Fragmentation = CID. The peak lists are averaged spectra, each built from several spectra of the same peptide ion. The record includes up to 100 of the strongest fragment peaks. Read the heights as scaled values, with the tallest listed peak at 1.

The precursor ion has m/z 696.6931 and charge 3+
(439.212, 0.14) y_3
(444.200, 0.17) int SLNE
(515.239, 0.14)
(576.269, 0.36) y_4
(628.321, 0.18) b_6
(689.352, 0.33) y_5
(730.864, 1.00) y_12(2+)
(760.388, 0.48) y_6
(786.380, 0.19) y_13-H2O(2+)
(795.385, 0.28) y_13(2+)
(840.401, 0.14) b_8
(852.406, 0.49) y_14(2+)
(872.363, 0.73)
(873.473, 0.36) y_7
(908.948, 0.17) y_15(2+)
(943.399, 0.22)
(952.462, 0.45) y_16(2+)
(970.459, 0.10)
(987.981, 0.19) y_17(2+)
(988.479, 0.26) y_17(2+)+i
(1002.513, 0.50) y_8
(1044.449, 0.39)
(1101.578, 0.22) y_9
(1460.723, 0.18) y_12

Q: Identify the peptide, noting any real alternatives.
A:
1. LASLNEPDFVELALHEYK | 99%

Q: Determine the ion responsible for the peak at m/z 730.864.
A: You are looking at y_12(2+) at m/z 730.864, which corresponds to the last 12 residues (PDFVELALHEYK), charge 2+.